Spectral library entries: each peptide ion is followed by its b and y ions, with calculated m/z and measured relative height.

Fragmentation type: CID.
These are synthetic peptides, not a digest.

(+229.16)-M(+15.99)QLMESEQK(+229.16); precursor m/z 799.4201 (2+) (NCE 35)
720.41 | 1.000 y4
504.33 | 0.740 y2
1094.51 | 0.510 b7
878.43 | 0.470 b5
980.49 | 0.450 y6
849.45 | 0.410 y5
376.28 | 0.360 y1
1093.58 | 0.290 y7
1221.63 | 0.290 y8
749.39 | 0.270 b4
1222.56 | 0.270 b8
618.35 | 0.260 b3
633.38 | 0.250 y3
377.21 | 0.230 b1
505.26 | 0.220 b2
965.46 | 0.070 b6

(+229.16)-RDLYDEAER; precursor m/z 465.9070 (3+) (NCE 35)
446.74 | 1.000 b5 2+
611.30 | 0.850 b8 2+
504.24 | 0.290 y4
251.15 | 0.220 b2 2+
175.12 | 0.210 y1
619.27 | 0.210 y5
375.20 | 0.180 y3
511.26 | 0.180 b6 2+
546.78 | 0.150 b7 2+
505.72 | 0.070 y8 2+
389.23 | 0.060 b4 2+
895.42 | 0.060 y7
193.64 | 0.030 b1 2+
782.33 | 0.030 y6
304.16 | 0.020 y2
307.69 | 0.020 b3 2+
501.30 | 0.020 b2

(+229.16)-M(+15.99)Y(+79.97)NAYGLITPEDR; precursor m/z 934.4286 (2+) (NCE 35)
617.29 | 1.000 y5
516.24 | 0.960 y4
1251.57 | 0.820 b8
900.48 | 0.420 y8
730.37 | 0.350 y6
1138.48 | 0.320 b7
1693.74 | 0.260 b12
968.38 | 0.220 b5
1063.54 | 0.220 y9
843.46 | 0.150 y7
290.15 | 0.140 y2
805.32 | 0.140 b4
1134.58 | 0.130 y10
1025.40 | 0.100 b6
1491.65 | 0.100 y12
1578.71 | 0.090 b11
1352.62 | 0.080 b9
734.28 | 0.070 b3
1248.62 | 0.060 y11
377.21 | 0.050 b1
419.19 | 0.030 y3
620.24 | 0.020 b2
746.33 | 0.010 y12 2+

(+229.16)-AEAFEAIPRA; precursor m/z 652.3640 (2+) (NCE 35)
527.33 | 1.000 y5
777.40 | 0.930 b5
961.52 | 0.770 b7
848.44 | 0.690 b6
607.84 | 0.530 b9 2+
874.48 | 0.410 y8
430.25 | 0.320 b2
1003.52 | 0.280 y9
501.29 | 0.260 b3
803.44 | 0.220 y7
343.21 | 0.150 y3
456.29 | 0.140 y4
301.21 | 0.110 b1
402.22 | 0.070 y7 2+
656.37 | 0.020 y6
502.26 | 0.010 y9 2+
1058.57 | 0.010 b8

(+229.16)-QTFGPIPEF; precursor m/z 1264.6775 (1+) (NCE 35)
873.50 | 1.000 b6
1099.60 | 0.390 b8
663.37 | 0.230 b4
606.34 | 0.200 b3
760.42 | 0.130 b5
459.28 | 0.070 b2
358.23 | 0.020 b1
392.18 | 0.020 y3
806.41 | 0.020 y7
907.46 | 0.020 y8
659.34 | 0.010 y6
970.56 | 0.010 b7

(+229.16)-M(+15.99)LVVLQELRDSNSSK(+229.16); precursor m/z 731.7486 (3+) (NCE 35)
568.32 | 1.000 y8 2+
751.41 | 0.167 y5
852.48 | 0.167 y13 2+
909.02 | 0.167 y14 2+

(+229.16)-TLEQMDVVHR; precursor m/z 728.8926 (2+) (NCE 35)
947.47 | 1.000 b6
510.31 | 0.890 y4
1145.61 | 0.290 b8
573.34 | 0.230 b3
884.44 | 0.200 y7
1046.54 | 0.200 b7
1282.67 | 0.160 b9
701.40 | 0.150 b4
1013.48 | 0.140 y8
1126.57 | 0.140 y9
331.22 | 0.110 b1
444.30 | 0.090 b2
641.84 | 0.080 b9 2+
832.44 | 0.080 b5
756.38 | 0.070 y6
625.34 | 0.060 y5
312.18 | 0.040 y2
411.25 | 0.040 y3
313.17 | 0.020 y5 2+

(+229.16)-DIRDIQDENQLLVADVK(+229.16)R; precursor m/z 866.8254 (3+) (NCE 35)
757.45 | 1.000 y11 2+
746.47 | 0.800 y4
729.41 | 0.600 b4
842.49 | 0.600 b5
1085.58 | 0.600 b7
543.29 | 0.500 b7 2+
785.41 | 0.500 b11 2+
935.53 | 0.500 y14 2+
1212.68 | 0.500 b17 2+
631.45 | 0.400 y3
728.87 | 0.400 b10 2+
984.52 | 0.400 b15 2+
1127.64 | 0.400 y17 2+
316.23 | 0.300 y3 2+
692.93 | 0.300 y10 2+
817.51 | 0.300 y5
891.48 | 0.300 b13 2+
916.58 | 0.300 y6
1029.66 | 0.300 y7
458.28 | 0.200 b2
515.33 | 0.200 y7 2+
571.88 | 0.200 y8 2+
635.91 | 0.200 y9 2+
814.96 | 0.200 y12 2+
993.05 | 0.200 y15 2+
345.20 | 0.100 b1
365.21 | 0.100 b4 2+
614.38 | 0.100 b3
878.99 | 0.100 y13 2+
1214.62 | 0.100 b8
1968.02 | 0.100 b15